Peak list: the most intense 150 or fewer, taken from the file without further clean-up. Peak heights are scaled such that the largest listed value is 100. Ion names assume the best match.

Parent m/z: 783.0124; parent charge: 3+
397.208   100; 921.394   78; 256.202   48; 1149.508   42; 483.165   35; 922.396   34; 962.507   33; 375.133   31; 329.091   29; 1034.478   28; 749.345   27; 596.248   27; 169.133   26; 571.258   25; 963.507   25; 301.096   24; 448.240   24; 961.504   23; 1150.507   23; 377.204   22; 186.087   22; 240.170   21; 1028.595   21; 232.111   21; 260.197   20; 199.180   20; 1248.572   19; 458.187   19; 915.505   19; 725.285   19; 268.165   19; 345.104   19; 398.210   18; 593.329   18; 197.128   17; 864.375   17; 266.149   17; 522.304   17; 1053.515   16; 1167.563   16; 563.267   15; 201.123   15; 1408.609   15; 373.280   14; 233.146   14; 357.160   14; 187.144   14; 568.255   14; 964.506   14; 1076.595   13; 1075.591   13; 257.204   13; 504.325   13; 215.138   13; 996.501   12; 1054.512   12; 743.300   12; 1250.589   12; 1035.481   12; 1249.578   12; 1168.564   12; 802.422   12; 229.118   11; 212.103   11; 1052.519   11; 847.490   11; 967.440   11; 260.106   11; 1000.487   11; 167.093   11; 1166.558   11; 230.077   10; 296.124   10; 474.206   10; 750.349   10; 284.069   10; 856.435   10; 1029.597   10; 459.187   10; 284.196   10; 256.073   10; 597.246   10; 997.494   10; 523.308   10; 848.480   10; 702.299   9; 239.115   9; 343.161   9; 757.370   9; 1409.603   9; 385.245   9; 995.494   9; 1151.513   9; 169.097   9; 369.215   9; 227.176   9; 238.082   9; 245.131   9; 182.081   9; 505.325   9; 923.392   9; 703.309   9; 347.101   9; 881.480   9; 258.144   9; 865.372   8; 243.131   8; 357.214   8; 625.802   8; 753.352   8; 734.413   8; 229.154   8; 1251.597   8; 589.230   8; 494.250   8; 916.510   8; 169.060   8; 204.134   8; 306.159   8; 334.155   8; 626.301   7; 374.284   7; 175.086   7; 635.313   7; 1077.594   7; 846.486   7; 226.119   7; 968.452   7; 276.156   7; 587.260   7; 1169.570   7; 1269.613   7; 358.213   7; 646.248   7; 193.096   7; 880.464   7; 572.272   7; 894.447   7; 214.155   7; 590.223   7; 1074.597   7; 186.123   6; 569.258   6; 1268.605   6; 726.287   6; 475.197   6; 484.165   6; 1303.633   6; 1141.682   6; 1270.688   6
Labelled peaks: 276.156 = y2 +EK, 377.204 = y3 +T, 448.240 = y4 +A, 563.267 = y5 +D, 749.345 = y6 +W, 864.375 = y7 +D, 921.394 = y8 +G, 1034.478 = y9 +L, 1149.508 = y10 +D, 1248.572 = y11 +V, 1408.609 = y12 +C(+57.02), 347.101 = b2 +(+57.02)-EC(+57.02), 743.300 = b6, 258.144 = y2-H2O, 329.091 = b2-H2O, 483.165 = b4-H2O, 596.248 = b5-H2O, 725.285 = b6-H2O, 268.165 = internal PGI, 357.160 = internal PVC(+57.02), 375.133 = internal C(+57.02)VD, 397.208 = internal PGIE, 474.206 = internal VC(+57.02)VD, 571.258 = internal PVC(+57.02)VD, 593.329 = internal PGIEPV, 398.210 = internal PGIE isotope, 484.165 = b4-H2O isotope, 597.246 = b5-H2O isotope, 726.287 = b6-H2O isotope, 750.349 = y6 isotope, 865.372 = y7 isotope, 922.396 = y8 isotope, 923.392 = y8 2nd isotope, 1035.481 = y9 isotope, 1150.507 = y10 isotope, 1151.513 = y10 2nd isotope, 1249.578 = y11 isotope, 1250.589 = y11 2nd isotope, 1251.597 = y11 3rd isotope, 1409.603 = y12 isotope
First choice: (+57.02)-EC(+57.02)PGIEPVC(+57.02)VDLGDWDATEK
Estimated confidence: likely, 75%
Alternatives: E(+57.02)C(+57.02)PGIEPVC(+57.02)VDLGDWDATEK, long shot, 15%
The peaks do not settle the modification site.
Observed mass: 2346.015 Da

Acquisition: Experimental condition: material: lung. Cleaved with trypsin. Fragmentation: HCD.